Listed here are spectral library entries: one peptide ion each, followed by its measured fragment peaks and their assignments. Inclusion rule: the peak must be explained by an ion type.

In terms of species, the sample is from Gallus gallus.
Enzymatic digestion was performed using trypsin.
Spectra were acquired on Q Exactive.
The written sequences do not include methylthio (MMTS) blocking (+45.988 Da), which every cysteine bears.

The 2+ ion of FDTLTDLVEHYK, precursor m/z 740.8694
(102.054 : 12) = Imm-E
(110.072 : 49) = Imm-H
(120.081 : 100) = Imm-F
(130.089 : 15) = y(1)-NH3+
(136.076 : 43) = Imm-Y
(147.113 : 26) = y(1)+
(235.108 : 21) = a(2)+
(263.103 : 42) = b(2)+
(310.178 : 16) = y(2)+
(342.202 : 9) = internal-LVE
(364.151 : 30) = b(3)+
(386.203 : 13) = y(6)-NH3++
(447.237 : 27) = y(3)+
(675.343 : 15) = y(5)+
(788.429 : 15) = y(6)+
(903.460 : 21) = y(7)+
(1004.509 : 63) = y(8)+
(1117.577 : 12) = y(9)+
(1218.623 : 12) = y(10)+
Assignment confidence: secure, 99%

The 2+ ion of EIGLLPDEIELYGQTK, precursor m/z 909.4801
(102.055 : 4) = a(1)+
(136.076 : 6) = Imm-Y
(143.118 : 8) = internal-IG-CO
(147.113 : 4) = y(1)+
(171.113 : 6) = internal-IG
(186.088 : 8) = internal-GQ
(213.088 : 7) = internal-PD
(215.139 : 24) = a(2)+
(225.123 : 14) = b(2)-H2O+
(243.134 : 17) = b(2)+
(248.159 : 4) = y(2)+
(282.147 : 17) = b(3)-H2O+
(284.198 : 12) = internal-IGL
(300.155 : 37) = b(3)+
(342.129 : 11) = internal-PDE
(385.245 : 20) = a(4)+
(395.230 : 9) = b(4)-H2O+
(413.240 : 28) = b(4)+
(433.241 : 12) = y(4)+
(455.213 : 9) = internal-LPDE
(498.328 : 5) = a(5)+
(526.323 : 3) = b(5)+
(584.258 : 10) = internal-PDEIE
(596.305 : 17) = y(5)+
(646.822 : 12) = y(11)++
(697.341 : 11) = internal-PDEIEL
(709.389 : 11) = y(6)+
(838.432 : 12) = y(7)+
(1080.550 : 7) = y(9)+
(1274.617 : 8) = y(11)-H2O+
(1292.637 : 100) = y(11)+
(1405.723 : 16) = y(12)+
Assignment confidence: secure, 99%

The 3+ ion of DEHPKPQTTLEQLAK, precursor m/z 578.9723
(110.072 : 100) = Imm-H
(147.111 : 33) = y(1)+
(267.108 : 11) = internal-EH
(327.167 : 6) = internal-PQT
(331.229 : 9) = y(3)+
(364.123 : 16) = b(3)-H2O+
(371.192 : 8) = internal-LEQ
(382.138 : 40) = b(3)+
(408.190 : 6) = b(7)-NH3++
(459.294 : 7) = y(4)+
(497.615 : 19) = y(13)+++
(555.812 : 5) = y(10)-H2O++
(556.310 : 9) = y(10)-NH3++
(564.818 : 33) = y(10)++
(574.286 : 7) = b(10)++
(588.336 : 16) = y(5)+
(607.282 : 5) = b(5)+
(628.860 : 12) = y(11)++
(638.814 : 14) = b(11)++
(668.379 : 5) = y(12)-H2O++
(677.392 : 24) = y(12)++
(701.414 : 15) = y(6)+
(702.834 : 12) = b(12)++
(736.905 : 6) = y(13)-H2O++
(802.469 : 17) = y(7)+
(903.515 : 20) = y(8)+
(1110.601 : 5) = y(10)-H2O+
(1128.627 : 33) = y(10)+
Assignment confidence: secure, 99%